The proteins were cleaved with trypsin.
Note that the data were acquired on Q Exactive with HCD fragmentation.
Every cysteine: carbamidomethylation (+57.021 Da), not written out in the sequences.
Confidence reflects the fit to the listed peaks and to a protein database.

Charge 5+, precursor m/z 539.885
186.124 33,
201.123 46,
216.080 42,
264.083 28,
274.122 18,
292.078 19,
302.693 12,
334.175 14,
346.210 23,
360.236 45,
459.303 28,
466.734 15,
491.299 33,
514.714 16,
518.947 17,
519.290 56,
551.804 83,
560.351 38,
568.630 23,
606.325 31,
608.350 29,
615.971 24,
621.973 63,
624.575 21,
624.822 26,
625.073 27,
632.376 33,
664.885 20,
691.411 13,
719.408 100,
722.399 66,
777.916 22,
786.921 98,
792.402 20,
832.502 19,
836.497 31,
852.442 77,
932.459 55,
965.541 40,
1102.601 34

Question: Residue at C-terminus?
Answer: Arginine (R)

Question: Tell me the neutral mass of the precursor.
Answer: 2694.389 Da, which is the difference m/z − 1.00728 multiplied by 5.

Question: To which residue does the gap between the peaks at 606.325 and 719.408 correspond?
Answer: The gap is 113.083, which matches leucine or isoleucine (L/I), residue mass 113.084.

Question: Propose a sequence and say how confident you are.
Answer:
* SLGKYGIICMEDLIHEIYTVGKR - confident, 99%

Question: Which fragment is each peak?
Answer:
m/z 186.124: GK internal
m/z 201.123: b2
m/z 264.083: CM-CO internal
m/z 274.122: IC internal
m/z 292.078: CM internal
m/z 334.175: YGI internal
m/z 360.236: y3
m/z 459.303: y4
m/z 551.804: y9^2
m/z 560.351: y5
m/z 568.630: y14^3
m/z 606.325: b6
m/z 608.350: y10^2
m/z 621.973: y15^3
m/z 664.885: y11^2
m/z 691.411: a7
m/z 719.408: b7
m/z 722.399: y12^2
m/z 777.916: y13-H2O^2
m/z 786.921: y13^2
m/z 836.497: y7
m/z 852.442: y14^2
m/z 932.459: y15^2
m/z 965.541: y8
m/z 1102.601: y9

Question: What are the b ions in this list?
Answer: b2, b6 and b7.

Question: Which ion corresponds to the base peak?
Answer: At m/z 719.408: b7, corresponding to the first 7 residues (SLGKYGI), charge 1+.

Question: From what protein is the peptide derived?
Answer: Large ribosomal subunit protein uL30 (RPL7, P18124), residues 178 to 200.

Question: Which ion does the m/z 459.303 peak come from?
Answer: m/z 459.303 is due to y4, that is, the last 4 residues (VGKR), charge 1+.